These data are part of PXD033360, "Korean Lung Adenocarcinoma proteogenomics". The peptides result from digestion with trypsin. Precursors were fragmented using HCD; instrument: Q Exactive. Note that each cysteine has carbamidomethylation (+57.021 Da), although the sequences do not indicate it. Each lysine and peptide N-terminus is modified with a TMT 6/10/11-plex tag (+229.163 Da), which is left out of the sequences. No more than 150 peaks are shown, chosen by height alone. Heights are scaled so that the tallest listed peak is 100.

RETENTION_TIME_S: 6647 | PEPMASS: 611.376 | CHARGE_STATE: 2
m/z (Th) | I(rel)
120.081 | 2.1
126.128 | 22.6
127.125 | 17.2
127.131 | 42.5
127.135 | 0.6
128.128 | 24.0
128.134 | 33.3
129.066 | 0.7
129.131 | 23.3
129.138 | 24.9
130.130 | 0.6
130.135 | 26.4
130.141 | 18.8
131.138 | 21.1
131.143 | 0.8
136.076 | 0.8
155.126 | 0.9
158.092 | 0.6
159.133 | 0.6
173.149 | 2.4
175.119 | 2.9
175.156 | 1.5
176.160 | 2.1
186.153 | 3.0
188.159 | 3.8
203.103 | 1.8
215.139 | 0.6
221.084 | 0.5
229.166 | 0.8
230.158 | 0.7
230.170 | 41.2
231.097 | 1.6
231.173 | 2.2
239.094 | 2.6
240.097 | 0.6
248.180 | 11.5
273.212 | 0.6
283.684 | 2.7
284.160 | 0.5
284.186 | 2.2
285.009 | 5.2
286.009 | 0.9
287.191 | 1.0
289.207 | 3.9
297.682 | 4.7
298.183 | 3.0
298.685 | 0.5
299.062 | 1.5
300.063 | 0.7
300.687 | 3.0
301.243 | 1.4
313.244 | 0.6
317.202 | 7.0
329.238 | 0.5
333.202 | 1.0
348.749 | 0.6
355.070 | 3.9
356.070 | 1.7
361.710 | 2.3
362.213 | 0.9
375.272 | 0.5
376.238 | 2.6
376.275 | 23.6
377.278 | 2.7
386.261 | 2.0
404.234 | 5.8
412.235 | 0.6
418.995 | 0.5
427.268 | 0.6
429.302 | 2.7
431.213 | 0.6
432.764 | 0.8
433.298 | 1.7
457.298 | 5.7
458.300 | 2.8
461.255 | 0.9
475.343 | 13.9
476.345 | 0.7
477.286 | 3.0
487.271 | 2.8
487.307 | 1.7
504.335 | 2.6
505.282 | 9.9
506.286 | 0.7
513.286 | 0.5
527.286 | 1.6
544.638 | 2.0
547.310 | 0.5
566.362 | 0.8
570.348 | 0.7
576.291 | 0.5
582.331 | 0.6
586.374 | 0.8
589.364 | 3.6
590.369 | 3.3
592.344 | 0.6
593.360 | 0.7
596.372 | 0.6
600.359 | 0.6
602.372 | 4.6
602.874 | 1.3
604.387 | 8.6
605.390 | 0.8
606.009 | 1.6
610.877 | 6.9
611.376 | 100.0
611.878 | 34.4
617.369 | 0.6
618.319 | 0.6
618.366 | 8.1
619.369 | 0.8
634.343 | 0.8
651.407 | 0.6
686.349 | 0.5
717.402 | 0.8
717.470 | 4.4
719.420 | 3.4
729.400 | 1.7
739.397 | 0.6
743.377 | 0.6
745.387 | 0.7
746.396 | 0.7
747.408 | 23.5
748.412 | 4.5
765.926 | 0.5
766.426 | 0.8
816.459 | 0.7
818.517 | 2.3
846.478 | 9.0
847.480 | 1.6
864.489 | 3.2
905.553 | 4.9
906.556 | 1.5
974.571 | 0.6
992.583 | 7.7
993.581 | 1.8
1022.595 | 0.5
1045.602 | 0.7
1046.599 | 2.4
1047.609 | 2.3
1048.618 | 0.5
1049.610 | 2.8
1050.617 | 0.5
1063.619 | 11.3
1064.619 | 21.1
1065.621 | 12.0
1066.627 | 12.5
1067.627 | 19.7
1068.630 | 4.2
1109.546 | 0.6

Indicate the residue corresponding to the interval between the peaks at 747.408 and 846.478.
The match is valine (V): gap 99.070, residue mass 99.068.

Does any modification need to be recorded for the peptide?
No, none to report.

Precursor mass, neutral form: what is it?
Multiplying (m/z − 1.00728) by 2 gives a neutral mass of 1220.737 Da.

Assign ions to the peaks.
m/z 376.275: y1 +K
m/z 475.343: y2 +V
m/z 604.387: y3 +E
m/z 717.470: y4 +L
m/z 818.517: y5 +T
m/z 905.553: y6 +S
m/z 317.202: b1 +S
m/z 404.234: b2 +S
m/z 505.282: b3 +T
m/z 618.366: b4 +L
m/z 747.408: b5 +E
m/z 846.478: b6 +V
m/z 586.374: y3-H2O
m/z 487.271: b3-H2O
m/z 600.359: b4-H2O
m/z 729.400: b5-H2O
m/z 289.207: a1
m/z 376.238: a2
m/z 477.286: a3
m/z 590.369: a4
m/z 602.372: p-H2O++
m/z 611.376: p++
m/z 431.213: internal-STLE
m/z 230.170: cleaved tag
m/z 126.128: reporter
m/z 127.125: reporter
m/z 127.131: reporter
m/z 127.135: reporter
m/z 128.128: reporter
m/z 128.134: reporter
m/z 129.131: reporter
m/z 129.138: reporter
m/z 130.130: reporter
m/z 130.135: reporter
m/z 130.141: reporter
m/z 131.138: reporter
m/z 131.143: reporter
m/z 231.173: cleaved tag M+1
m/z 377.278: y1 M+1
m/z 476.345: y2 M+1
m/z 506.286: b3 M+1
m/z 602.874: p-H2O++ M+1
m/z 605.390: y3 M+1
m/z 611.878: p++ M+1
m/z 619.369: b4 M+1
m/z 748.412: b5 M+1
m/z 847.480: b6 M+1
m/z 906.556: y6 M+1

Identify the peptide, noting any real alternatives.
SSTLEVK 0.99

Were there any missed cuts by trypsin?
No.

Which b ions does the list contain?
b1, b2, b3, b4, b5 and b6.